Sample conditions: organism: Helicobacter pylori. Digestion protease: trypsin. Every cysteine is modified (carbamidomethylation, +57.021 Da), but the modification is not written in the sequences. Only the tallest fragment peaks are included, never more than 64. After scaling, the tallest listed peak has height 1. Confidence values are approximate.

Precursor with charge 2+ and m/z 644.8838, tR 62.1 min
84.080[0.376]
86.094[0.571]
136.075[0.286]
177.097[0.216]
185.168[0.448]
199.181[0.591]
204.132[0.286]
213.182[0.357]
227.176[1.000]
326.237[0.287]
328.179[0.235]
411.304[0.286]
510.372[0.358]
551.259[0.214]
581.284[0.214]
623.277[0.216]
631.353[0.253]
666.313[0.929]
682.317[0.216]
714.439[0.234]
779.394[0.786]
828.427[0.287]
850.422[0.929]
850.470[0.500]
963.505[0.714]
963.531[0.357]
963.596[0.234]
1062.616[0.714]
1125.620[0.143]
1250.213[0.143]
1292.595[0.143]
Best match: LLVLAIGFEEGK
Posterior probability: 0.99
Elemental formula: C61H101N13O17
Calculated mass: 1287.7438 Da
Mass error: +7.1 ppm
Cleavages seen: 6 of 11
Observed mass: 1287.753 Da
Order not shown by the fragments: G7-E10, G11-K12
Fragment assignments: y2+ 204.132, y6+ 666.313, y7+ 779.394, y8+ 850.422, y9+ 963.505, b2+ 227.176, b5+ 510.372, a2+ 199.181, Imm-K-NH3 84.080, Imm-L/I 86.094